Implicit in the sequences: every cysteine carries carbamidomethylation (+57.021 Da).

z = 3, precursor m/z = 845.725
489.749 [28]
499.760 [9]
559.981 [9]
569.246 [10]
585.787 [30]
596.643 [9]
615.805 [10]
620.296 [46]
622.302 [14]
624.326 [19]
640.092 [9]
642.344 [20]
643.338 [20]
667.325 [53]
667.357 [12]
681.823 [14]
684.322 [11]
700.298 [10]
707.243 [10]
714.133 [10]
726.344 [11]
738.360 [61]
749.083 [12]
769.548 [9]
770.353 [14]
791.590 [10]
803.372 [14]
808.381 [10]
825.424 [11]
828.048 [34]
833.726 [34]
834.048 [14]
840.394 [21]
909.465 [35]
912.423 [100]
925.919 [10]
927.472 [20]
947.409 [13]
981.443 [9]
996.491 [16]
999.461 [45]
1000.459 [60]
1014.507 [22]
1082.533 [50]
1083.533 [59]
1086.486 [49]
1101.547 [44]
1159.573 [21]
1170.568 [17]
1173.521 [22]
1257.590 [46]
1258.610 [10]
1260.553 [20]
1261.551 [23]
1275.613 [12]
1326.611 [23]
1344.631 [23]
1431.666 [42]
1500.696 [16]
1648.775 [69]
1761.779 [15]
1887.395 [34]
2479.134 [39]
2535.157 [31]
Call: VPGTSLSPSTSSSSSSSSSSASSGTSTK
Certainty: 0.80
Next best: PVGTSLSPSTSSSSSSSSSSASSGTSTK - 0.10
Matched peaks, taking the likeliest candidate: 667.325 is y7, 738.360 is y8, 912.423 is y10, 999.461 is y11, 1086.486 is y12, 1173.521 is y13, 1260.553 is y14, 947.409 is y21++, 642.344 is b7, 927.472 is b10, 1014.507 is b11, 1101.547 is b12, 1275.613 is b14, 981.443 is y11-H2O, 624.326 is b7-H2O, 909.465 is b10-H2O, 996.491 is b11-H2O, 1083.533 is b12-H2O, 1170.568 is b13-H2O, 1257.590 is b14-H2O, 1344.631 is b15-H2O, 1431.666 is b16-H2O, 2535.157 is prec, 1261.551 is y14 isotope

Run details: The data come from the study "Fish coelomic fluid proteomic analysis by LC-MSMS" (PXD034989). Proteins were cut into peptides with trypsin. The instrument was timsTOF Pro.